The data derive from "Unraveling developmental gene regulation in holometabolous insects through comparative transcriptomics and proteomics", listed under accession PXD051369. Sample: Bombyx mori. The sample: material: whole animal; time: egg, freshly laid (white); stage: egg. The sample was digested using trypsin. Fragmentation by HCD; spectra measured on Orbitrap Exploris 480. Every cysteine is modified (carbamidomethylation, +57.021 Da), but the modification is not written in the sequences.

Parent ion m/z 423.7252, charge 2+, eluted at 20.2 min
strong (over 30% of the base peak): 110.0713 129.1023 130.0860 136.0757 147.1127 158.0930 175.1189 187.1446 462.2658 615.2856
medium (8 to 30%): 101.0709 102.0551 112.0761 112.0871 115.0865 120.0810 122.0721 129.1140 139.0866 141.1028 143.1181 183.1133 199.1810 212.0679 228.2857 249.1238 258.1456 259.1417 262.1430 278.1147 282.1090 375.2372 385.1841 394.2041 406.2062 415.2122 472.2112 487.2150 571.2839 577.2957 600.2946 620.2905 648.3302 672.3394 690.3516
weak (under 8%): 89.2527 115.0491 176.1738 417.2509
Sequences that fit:
#1 [Acetyl]-RADSVTR: 85%
#2 another sequence or form: 15%
Formula: C33H59N13O13 | Theoretical neutral mass: 845.4355 Da | Precursor mass error: +0.4 ppm | Intensity explained: 30% | Backbone bonds with an ion: 6 of 6 | Measured neutral mass: 845.436 Da | Stretches of unproven order: none
Peak labels: 175.12 y1 | 375.24 y3 | 462.27 y4 | 577.30 y5 | 648.33 y6 | 385.18 b3 | 472.21 b4 | 571.28 b5 | 672.34 b6 | 158.09 y1-NH3 | 259.14 y2-NH3 | 415.21 precursor-NH3 2+ | 112.09 imm R-NH3 | 129.11 imm R